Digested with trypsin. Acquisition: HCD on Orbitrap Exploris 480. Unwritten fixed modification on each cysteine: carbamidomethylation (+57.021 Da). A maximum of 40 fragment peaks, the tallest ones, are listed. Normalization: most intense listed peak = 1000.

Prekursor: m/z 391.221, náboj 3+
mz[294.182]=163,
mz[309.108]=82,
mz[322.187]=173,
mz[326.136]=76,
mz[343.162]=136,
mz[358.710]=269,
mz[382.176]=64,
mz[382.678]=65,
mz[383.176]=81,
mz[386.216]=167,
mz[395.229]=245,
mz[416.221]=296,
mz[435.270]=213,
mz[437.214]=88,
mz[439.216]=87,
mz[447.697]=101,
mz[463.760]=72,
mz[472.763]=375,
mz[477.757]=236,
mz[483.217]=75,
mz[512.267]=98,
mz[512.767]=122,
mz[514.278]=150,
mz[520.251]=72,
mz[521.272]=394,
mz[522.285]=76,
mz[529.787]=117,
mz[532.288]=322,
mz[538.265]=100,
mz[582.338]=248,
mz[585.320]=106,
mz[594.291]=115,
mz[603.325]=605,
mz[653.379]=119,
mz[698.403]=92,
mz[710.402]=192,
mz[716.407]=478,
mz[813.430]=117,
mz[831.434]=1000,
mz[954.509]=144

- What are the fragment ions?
  831.434 -> y7 | 603.325 -> y5 | 716.407 -> y6 | 521.272 -> y9-NH3^2 | 472.763 -> y8^2 | 532.288 -> y4 | 416.221 -> y7^2 | 358.710 -> y6^2 | 395.229 -> y3 | 322.187 -> int. LAH | 294.182 -> y2 | 514.278 -> y4-H2O | 343.162 -> int. NLD | 813.430 -> y7-H2O | 529.787 -> y9^2 | 585.320 -> y5-H2O | 698.403 -> y6-H2O | 437.214 -> int. DLAH | 439.216 -> b4-NH3 | 463.760 -> y8-H2O^2

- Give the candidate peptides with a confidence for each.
  LNLDLAHTFK (secure)

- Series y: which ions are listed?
  y2, y3, y4, y5, y6, y7, y8 and y9.

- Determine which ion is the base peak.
  m/z 831.434 corresponds to y7, i.e. the last 7 residues (DLAHTFK), charge 1+.